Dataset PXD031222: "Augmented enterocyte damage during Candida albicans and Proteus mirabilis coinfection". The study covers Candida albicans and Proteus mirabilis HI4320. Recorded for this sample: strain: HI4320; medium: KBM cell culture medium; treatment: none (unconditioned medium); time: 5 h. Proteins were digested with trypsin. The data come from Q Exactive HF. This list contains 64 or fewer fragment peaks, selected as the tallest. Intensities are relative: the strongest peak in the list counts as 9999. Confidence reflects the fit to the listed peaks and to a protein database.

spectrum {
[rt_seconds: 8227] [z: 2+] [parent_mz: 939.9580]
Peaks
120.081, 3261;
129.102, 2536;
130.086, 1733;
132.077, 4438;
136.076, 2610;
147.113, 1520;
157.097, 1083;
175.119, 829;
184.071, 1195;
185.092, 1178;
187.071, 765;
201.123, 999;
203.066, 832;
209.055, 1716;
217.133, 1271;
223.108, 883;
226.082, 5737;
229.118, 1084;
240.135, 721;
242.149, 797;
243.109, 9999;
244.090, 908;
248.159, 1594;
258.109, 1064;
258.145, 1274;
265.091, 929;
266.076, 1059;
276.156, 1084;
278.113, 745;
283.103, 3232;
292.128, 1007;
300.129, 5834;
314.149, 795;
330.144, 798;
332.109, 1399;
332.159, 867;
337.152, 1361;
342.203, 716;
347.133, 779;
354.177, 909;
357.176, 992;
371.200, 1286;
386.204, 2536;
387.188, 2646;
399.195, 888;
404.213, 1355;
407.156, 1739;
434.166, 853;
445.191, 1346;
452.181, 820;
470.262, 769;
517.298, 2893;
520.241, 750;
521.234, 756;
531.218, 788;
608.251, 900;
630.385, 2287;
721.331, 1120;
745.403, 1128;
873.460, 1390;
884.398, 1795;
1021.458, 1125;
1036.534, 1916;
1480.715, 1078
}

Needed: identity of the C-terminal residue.
Lysine, symbol K.

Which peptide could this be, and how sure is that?
NQGVSDELYQDLLQEK
Probability correct: 99%

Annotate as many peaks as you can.
147.113 y1; 276.156 y2; 404.213 y3; 517.298 y4; 630.385 y5; 745.403 y6; 873.460 y7; 1036.534 y8; 1480.715 y12; 243.109 b2; 300.129 b3; 399.195 b4; 129.102 y1-H2O; 130.086 y1-NH3; 258.145 y2-H2O; 386.204 y3-H2O; 387.188 y3-NH3; 226.082 b2-NH3; 283.103 b3-NH3; 157.097 internal-GV; 201.123 internal-DL-CO; 203.066 internal-SD; 229.118 internal-DL; 242.149 internal-LQ; 244.090 internal-QD; 258.109 internal-QE; 292.128 internal-YQ; 332.109 internal-SDE; 342.203 internal-DLL; 357.176 internal-QDL; 407.156 internal-YQD; 445.191 internal-SDEL; 470.262 internal-QDLL; 520.241 internal-LYQD; 136.076 Y immonium

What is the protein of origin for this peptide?
Insulinase (Peptidase family M16) (PMI2840, B4EZ80, Proteus mirabilis), residues 364 to 379.

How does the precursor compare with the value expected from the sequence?
Against the calculated m/z of 939.9576, the error is +0.4 ppm.

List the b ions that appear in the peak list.
b2, b3 and b4.